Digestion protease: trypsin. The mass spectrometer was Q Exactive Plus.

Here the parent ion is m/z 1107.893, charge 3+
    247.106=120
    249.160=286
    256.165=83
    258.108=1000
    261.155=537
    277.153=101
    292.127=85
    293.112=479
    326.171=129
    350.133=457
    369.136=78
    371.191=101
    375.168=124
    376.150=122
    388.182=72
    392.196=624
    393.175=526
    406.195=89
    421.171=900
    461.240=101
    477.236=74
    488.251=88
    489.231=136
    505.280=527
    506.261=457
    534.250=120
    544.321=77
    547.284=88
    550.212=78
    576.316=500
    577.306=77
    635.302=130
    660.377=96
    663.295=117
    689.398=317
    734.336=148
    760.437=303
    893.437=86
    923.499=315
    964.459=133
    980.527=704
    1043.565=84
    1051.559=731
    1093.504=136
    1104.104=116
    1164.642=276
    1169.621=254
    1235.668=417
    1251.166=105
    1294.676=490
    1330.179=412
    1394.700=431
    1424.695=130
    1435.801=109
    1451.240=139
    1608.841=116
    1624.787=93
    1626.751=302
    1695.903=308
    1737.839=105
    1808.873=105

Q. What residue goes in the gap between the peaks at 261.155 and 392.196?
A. The spacing comes out at 131.041. That corresponds to methionine (M), residue mass 131.040.

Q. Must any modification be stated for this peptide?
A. Nope.

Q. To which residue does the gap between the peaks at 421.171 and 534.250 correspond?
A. A gap of 113.079 fits leucine or isoleucine (L/I), residue mass 113.084.

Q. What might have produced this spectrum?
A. AGEYIEASYMNLQRPYTVAIAGYALALMNK (99%)

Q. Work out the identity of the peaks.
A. {"y2 +NK": 261.155, "y3 +M": 392.196, "y4 +L": 505.280, "y5 +A": 576.316, "y6 +L": 689.398, "y7 +A": 760.437, "y8 +Y": 923.499, "y9 +G": 980.527, "y10 +A": 1051.559, "y11 +I": 1164.642, "y12 +A": 1235.668, "y14 +TV": 1435.801, "y16 +PY": 1695.903, "y20(2+)": 1104.104, "y21(2+) +M": 1169.621, "y22(2+) +Y": 1251.166, "y23(2+) +S": 1294.676, "y24(2+) +A": 1330.179, "y25(2+) +E": 1394.700, "y26(2+) +I": 1451.240, "b3 +AGE": 258.108, "b4 +Y": 421.171, "b5 +I": 534.250, "b6 +E": 663.295, "b7 +A": 734.336, "b14": 1626.751, "y3-NH3": 375.168, "y4-NH3": 488.251, "a4": 393.175, "a5": 506.261, "a6": 635.302, "int. YI-CO": 249.160, "int. AIA": 256.165, "int. YI": 277.153, "int. AGY": 292.127, "int. EY": 293.112, "int. GEY": 350.133, "int. EYI": 406.195, "int. PYTV": 461.240, "int. YIEA": 477.236}

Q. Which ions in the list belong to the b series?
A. b3, b4, b5, b6, b7 and b14.